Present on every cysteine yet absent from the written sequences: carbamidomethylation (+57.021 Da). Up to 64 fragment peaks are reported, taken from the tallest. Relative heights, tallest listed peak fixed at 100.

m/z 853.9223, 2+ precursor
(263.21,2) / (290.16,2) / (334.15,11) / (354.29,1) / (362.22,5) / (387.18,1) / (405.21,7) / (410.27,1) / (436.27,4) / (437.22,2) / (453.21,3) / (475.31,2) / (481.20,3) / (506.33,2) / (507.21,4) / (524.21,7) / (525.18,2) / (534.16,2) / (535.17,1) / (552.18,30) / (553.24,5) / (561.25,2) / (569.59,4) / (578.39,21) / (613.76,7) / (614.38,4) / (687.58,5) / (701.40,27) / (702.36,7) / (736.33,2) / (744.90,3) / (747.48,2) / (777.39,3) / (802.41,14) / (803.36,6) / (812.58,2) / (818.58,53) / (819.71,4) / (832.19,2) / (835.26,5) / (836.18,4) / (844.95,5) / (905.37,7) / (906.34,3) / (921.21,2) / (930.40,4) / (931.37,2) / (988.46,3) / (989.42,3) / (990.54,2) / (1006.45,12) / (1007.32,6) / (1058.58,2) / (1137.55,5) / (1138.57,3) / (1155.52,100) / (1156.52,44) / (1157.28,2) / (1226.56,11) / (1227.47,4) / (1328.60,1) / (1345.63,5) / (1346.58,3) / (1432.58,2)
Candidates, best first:
  AFDFAPQQTPELSQK, probability 0.99
PTMs: none; Precursor error: -0.6 ppm; Bond coverage: 11 of 14; Measured neutral mass: 1705.830 Da; Order not shown by the fragments: P10-E11, S13-K15
Explained peaks:
* 1155.52 = y10
* 818.58 = y14²⁺
* 1156.52 = y10 iso1
* 552.18 = b5
* 701.40 = y6
* 578.39 = y10²⁺
* 802.41 = y7
* 1006.45 = b9
* 1226.56 = y11
* 334.15 = b3
* 702.36 = y6 iso1
* 524.21 = a5
* 613.76 = y11²⁺
* 905.37 = b8
* 1007.32 = b9 iso1
* 803.36 = y7 iso1
* 1345.63 = b12
* 844.95 = p-H2O²⁺
* 553.24 = b5 iso1
* 362.22 = y3
* 687.58 = y12²⁺
* 1137.55 = y10-H2O
* 930.40 = y8
* 1227.47 = y11 iso1
* 744.90 = y13²⁺
* 988.46 = b9-H2O
* 481.20 = b4
* 906.34 = b8 iso1
* 1346.58 = b12 iso1
* 777.39 = b7
* 453.21 = a4
* 1058.58 = y9
* 475.31 = y4
* 534.16 = b5-H2O
* 931.37 = y8 iso1
* 1328.60 = b12-NH3

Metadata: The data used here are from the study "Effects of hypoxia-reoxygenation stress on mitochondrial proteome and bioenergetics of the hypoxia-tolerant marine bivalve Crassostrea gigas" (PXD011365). Source organism: Magallana gigas. The study asks how hypoxia-reoxygenation stress changes mitochondrial function and the mitochondrial proteome and phosphoproteome of the hypoxia-tolerant Pacific oyster. Gill mitochondria from oysters exposed to normoxia (control), 24 h hypoxia, or hypoxia followed by 1 h reoxygenation were analysed. Total mitochondrial proteome (n=3 per condition) and phosphoprotein-enriched fractions (n=5 per condition) were measured. The sample: material: gill mitochondria; extract: phosphoprotein-enriched mitochondrial proteins. The protease used was trypsin. Fragments were measured at unit resolution, so match them within 0.5 m/z.